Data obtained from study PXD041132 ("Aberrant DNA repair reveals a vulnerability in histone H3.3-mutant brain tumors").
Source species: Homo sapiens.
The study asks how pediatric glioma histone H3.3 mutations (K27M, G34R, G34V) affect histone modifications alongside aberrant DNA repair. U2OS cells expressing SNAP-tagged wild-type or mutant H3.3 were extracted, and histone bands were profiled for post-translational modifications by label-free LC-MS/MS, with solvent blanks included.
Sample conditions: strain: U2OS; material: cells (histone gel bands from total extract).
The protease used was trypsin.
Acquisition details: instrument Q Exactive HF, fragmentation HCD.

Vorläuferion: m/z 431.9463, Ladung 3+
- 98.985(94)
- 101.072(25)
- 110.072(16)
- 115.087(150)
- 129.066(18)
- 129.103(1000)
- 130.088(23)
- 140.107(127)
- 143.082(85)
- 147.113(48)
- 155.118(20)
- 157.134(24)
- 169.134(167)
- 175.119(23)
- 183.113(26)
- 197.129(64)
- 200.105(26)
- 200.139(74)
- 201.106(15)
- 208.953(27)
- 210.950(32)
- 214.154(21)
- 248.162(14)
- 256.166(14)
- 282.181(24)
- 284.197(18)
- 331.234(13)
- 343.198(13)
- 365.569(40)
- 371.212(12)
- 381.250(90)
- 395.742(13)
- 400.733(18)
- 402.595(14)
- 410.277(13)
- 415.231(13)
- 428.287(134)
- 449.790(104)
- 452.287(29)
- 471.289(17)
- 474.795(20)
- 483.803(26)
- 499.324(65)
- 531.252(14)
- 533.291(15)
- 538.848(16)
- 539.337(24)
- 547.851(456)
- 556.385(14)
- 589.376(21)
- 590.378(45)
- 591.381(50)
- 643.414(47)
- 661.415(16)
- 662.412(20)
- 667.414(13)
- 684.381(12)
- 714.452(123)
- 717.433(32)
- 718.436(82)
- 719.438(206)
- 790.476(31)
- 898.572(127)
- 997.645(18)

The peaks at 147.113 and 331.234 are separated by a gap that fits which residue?
Here the gap is 184.121, a match for lysine (K) with propionylation with its residue mass of 184.121.

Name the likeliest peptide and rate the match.
- AKPVK(+56.03)ASKPK(+56.03)K (prob. 0.90)

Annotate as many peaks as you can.
129.10 -> y1-H2O, 130.09 -> y1-NH3, 147.11 -> y1, 183.11 -> b2-NH3, 200.14 -> b2, 282.18 -> b5-NH3²⁺, 331.23 -> y2, 343.20 -> int K(+56.03)AS, 365.57 -> y9³⁺, 381.25 -> int PVK(+56.03), 410.28 -> y3-H2O, 428.29 -> y3, 449.79 -> y7²⁺, 452.29 -> int PVK(+56.03)A, 471.29 -> int K(+56.03)ASK, 499.32 -> y8²⁺, 538.85 -> y9-H2O²⁺, 539.34 -> y9-NH3²⁺, 547.85 -> y9²⁺, 556.39 -> y4, 643.41 -> y5, 667.41 -> int PVK(+56.03)ASK, 714.45 -> y6, 898.57 -> y7, 997.65 -> y8